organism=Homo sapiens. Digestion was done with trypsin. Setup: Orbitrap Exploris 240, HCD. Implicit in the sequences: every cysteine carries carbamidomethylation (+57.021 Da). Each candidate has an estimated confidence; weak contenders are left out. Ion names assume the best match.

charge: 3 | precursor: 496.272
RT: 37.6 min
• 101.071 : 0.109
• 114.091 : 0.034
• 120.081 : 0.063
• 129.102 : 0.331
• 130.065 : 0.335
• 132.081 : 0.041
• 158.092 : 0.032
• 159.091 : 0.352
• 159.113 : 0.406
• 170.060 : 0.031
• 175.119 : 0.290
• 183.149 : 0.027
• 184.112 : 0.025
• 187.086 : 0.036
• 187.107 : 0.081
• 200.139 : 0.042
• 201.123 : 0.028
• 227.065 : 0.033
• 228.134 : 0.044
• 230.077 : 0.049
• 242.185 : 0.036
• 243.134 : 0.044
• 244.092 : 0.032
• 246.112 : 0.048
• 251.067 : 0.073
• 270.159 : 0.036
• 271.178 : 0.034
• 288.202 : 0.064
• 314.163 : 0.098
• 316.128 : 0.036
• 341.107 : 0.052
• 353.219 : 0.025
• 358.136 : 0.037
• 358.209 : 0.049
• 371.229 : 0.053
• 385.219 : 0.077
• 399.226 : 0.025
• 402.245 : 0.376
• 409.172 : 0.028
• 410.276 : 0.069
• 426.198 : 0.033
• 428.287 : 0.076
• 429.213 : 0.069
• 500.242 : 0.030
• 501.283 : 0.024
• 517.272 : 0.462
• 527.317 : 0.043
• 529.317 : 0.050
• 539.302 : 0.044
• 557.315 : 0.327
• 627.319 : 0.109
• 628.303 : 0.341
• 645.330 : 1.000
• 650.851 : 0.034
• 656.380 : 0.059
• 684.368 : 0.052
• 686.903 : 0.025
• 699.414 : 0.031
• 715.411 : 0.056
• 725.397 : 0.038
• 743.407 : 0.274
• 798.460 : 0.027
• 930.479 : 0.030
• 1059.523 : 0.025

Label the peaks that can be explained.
{"175.12": "y1", "288.20": "y2", "402.25": "y3", "517.27": "y4", "645.33": "y5", "930.48": "y7", "1059.52": "y8", "650.85": "y10(2+)", "187.11": "b2", "428.29": "b4", "743.41": "b6", "158.09": "y1-17", "271.18": "y2-17", "385.22": "y3-17", "500.24": "y4-17", "627.32": "y5-18", "628.30": "y5-17", "314.16": "y5-18(2+)", "410.28": "b4-18", "270.16": "b5-18(2+)", "725.40": "b6-18", "159.11": "a2", "715.41": "a6", "200.14": "VQ-28 internal", "228.13": "VQ internal", "230.08": "DN internal", "242.19": "KL internal", "243.13": "LE internal", "244.09": "QD internal", "316.13": "EW internal", "353.22": "KLE-18 internal", "358.14": "QDN internal", "371.23": "KLE internal", "429.21": "LEW internal", "101.07": "imm(Q)", "159.09": "imm(W)"}

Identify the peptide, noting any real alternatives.
SVKLEWVQDNIR (prob. 99%)

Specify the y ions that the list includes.
y1, y2, y3, y4, y5, y7, y8 and y10.

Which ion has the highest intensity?
The ion y5 accounts for m/z 645.330: the last 5 residues (QDNIR), charge 1+.

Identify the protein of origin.
Pre-mRNA-processing factor 6 (PRPF6, O94906), residues 681 to 692.